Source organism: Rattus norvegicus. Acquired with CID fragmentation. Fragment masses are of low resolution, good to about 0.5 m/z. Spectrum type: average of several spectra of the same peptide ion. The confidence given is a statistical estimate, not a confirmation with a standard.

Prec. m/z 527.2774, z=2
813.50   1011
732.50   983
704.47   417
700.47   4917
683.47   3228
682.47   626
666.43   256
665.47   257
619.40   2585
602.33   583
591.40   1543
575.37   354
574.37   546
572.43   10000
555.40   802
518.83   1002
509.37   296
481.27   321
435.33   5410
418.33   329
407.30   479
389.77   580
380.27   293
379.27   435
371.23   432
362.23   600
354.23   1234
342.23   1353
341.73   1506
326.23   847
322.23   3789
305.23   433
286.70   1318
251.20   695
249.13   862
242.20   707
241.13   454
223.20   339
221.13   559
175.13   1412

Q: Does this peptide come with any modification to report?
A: Affirmative: cyclisation to pyroglutamate on Q1.

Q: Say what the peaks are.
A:
175.13	y1
322.23	y2
435.33	y3
572.43	y4
286.70	y4^2+
700.47	y5
813.50	y6
407.30	y6^2+
241.13	b2
354.23	b3
619.40	b5
732.50	b6
305.23	y2-17
418.33	y3-17
555.40	y4-17
682.47	y5-18
683.47	y5-17
223.20	b2-18
602.33	b5-17
326.23	a3
704.47	a6

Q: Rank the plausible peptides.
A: Q[Gln->pyro-Glu]EIQHLFR
Assignment confidence: 0.99

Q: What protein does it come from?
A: Dolichyl-diphosphooligosaccharide--protein glycosyltransferase subunit 2 (Rpn2, P25235), residues 524 to 531.

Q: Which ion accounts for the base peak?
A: At m/z 572.43 the ion is y4, which denotes the last 4 residues (HLFR), charge 1+.

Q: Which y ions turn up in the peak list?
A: y1, y2, y3, y4, y5 and y6.